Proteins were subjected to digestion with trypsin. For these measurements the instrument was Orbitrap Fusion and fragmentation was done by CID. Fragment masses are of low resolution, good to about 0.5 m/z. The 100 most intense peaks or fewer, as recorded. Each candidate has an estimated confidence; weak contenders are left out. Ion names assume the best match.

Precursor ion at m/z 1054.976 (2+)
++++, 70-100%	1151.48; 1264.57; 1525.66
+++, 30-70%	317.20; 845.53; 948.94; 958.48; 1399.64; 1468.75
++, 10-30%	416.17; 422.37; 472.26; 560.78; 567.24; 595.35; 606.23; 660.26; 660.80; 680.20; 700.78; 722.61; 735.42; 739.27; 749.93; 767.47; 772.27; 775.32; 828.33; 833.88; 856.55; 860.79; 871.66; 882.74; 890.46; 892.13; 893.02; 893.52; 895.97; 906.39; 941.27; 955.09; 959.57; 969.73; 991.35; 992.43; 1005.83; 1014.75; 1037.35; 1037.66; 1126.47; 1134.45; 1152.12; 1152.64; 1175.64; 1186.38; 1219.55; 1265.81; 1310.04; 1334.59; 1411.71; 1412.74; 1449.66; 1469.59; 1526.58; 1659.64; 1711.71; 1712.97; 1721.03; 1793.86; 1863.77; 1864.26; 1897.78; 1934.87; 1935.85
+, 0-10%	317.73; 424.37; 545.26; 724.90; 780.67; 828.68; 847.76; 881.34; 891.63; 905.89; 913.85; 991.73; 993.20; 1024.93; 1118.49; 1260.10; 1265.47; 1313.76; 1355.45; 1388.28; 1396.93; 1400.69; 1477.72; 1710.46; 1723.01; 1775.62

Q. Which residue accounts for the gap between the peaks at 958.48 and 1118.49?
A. Peak-to-peak difference 160.01; matches cysteine (C) with carbamidomethylation, residue mass 160.03.

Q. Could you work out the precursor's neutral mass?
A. The m/z less the proton mass (1.00728), all multiplied by 2, is 2107.937 Da.

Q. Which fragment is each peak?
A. [(317.20, "y3+"), (416.17, "y4+"), (545.26, "y5+"), (660.26, "y6+"), (775.32, "y7+"), (890.46, "y8+"), (991.35, "y9+"), (1151.48, "y10+"), (1264.57, "y11+"), (1411.71, "y12+"), (1468.75, "y13+"), (1525.66, "y14+"), (1711.71, "y16+"), (856.55, "y16++"), (892.13, "y17++"), (948.94, "y18++"), (845.53, "b9+"), (958.48, "b10+"), (1118.49, "b11+"), (1219.55, "b12+"), (1334.59, "b13+"), (1449.66, "b14+"), (1863.77, "b18+"), (1934.87, "b19+"), (1134.45, "y10-NH3+"), (567.24, "b6-NH3+"), (828.33, "b9-NH3+ or y15++"), (959.57, "b10+ 13C"), (1265.47, "y11+ 13C"), (1412.74, "y12+ 13C"), (1469.59, "y13+ 13C"), (1526.58, "y14+ 13C"), (1935.85, "b19+ 13C")]

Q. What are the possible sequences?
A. VINAGEGGFLC[+57.0215]TDDDEVAAR (0.99)

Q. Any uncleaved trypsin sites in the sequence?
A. None were missed.

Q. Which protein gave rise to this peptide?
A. Uncharacterized protein (AB1Y20_004063, A0AB34J733), residues 438 to 457.

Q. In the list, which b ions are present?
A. b9, b10, b11, b12, b13, b14, b18 and b19.